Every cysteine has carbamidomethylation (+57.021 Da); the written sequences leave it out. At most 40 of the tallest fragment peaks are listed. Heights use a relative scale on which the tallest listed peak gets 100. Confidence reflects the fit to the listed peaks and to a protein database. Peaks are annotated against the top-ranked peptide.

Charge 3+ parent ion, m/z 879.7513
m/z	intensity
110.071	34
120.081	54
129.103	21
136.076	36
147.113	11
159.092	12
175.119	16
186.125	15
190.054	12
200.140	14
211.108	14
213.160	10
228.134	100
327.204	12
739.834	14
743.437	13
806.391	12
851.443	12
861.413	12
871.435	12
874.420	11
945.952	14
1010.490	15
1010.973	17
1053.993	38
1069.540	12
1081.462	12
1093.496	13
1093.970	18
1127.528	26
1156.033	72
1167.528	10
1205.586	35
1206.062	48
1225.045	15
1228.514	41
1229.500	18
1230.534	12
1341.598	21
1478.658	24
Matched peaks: 175.119 (y1), 806.391 (y7), 1228.514 (y10), 1341.598 (y11), 1478.658 (y12), 739.834 (y12++), 945.952 (y16++), 1053.993 (y18++), 1127.528 (y19++), 1156.033 (y20++), 228.134 (b2), 327.204 (b3), 211.108 (b2-NH3), 200.140 (a2), 213.160 (int(VL)), 110.071 (imm. H), 120.081 (imm. F)
Proposed peptide: LNVGFSEAEVLHIFCDTCEAVAR (99%)
Chemical formula: C114H177N31O37S2
Monoisotopic mass: 2636.2363 Da
Precursor error: -1.6 ppm
Share of listed intensity explained: 57%
Bond coverage: 10 of 22
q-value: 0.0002

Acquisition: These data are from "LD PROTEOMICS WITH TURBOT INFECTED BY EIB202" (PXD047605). The sample originates from Scophthalmus maximus. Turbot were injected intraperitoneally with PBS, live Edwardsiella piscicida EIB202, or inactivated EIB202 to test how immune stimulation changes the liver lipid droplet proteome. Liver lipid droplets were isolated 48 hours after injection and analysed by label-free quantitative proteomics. Experimental condition: material: liver lipid droplets; time: 48 hours post-injection; treatment: PBS injection (control). The digest was prepared with trypsin. Run on Q Exactive HF, fragmented with HCD.